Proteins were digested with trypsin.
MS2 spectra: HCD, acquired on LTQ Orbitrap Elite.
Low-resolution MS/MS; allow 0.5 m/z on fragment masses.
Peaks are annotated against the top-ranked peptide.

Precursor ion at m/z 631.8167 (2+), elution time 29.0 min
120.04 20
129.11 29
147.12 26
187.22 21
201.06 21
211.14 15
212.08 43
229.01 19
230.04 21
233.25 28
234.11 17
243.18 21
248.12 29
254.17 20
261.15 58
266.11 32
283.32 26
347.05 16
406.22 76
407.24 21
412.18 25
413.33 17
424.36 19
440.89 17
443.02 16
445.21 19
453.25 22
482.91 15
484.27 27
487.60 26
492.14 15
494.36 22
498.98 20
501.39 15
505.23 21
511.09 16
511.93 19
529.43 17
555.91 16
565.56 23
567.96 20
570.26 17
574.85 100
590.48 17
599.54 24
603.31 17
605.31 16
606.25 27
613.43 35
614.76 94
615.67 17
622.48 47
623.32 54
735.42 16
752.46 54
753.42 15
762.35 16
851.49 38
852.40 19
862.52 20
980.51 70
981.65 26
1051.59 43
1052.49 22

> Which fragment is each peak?
120.04 Imm-F, 129.11 y1-H2O, 147.12 y1, 212.08 b2, 248.12 y2, 266.11 b3-NH3, 412.18 b4, 494.36 y4, 574.85 y10 2+, 605.31 y5-H2O, 622.48 p-H2O 2+, 623.32 y5, 752.46 y6, 753.42 y6 isotope, 851.49 y7, 852.40 y7 isotope, 980.51 y8, 981.65 y8 isotope, 1051.59 y9, 1052.49 y9 isotope

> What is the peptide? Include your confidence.
NPAEVEEFVTK (firm)

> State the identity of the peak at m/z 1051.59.
Ion: y9. m/z: 1051.59. Corresponds to the last 9 residues (AEVEEFVTK), charge 1+.

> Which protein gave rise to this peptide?
Fructose-bisphosphate aldolase (Ccel_2222, B8I4R0, Ruminiclostridium cellulolyticum), residues 156 to 166.